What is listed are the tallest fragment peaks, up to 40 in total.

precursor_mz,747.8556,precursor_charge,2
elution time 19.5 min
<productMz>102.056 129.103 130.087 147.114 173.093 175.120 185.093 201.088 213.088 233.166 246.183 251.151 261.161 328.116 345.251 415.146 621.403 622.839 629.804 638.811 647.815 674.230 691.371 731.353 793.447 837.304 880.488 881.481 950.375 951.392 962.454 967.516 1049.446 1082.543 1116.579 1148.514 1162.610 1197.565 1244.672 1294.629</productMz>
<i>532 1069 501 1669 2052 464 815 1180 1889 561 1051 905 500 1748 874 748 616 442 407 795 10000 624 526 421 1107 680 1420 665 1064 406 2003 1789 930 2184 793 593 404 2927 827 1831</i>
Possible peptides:
  AEPDDSSGDYIVVK, confident
PTMs: none | Calculated mass: 1493.6886 Da | Precursor error: +5.4 ppm | Explained intensity: 74% | Bonds covered: 10 of 13 | Observed mass: 1493.697 Da | Peptide ends: one end was not made by the enzyme
Ion assignments: 647.82 is y12^2; 1197.57 is y11; 1082.54 is y10; 173.09 is a2; 213.09 is PD internal; 1294.63 is y12; 967.52 is y9; 328.12 is PDD internal; 147.11 is y1; 880.49 is y8; 201.09 is b2; 793.45 is y7; 129.10 is y1-18; 246.18 is y2; 345.25 is y3; 185.09 is PD-28 internal; 638.81 is y12-18^2; 415.15 is PDDS internal; 621.40 is y5; 102.06 is Imm-E; 130.09 is y1-17

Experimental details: Taxonomy: Acididesulfobacillus acetoxydans. Experimental condition: strain: DSM 29876; material: cells; medium: anoxic basal medium with glycerol and yeast extract; time: mid-exponential phase; treatment: nitrate as electron acceptor (20 mM nitrate). Proteins were cut into peptides with trypsin. Acquired on Orbitrap Exploris 480 with HCD.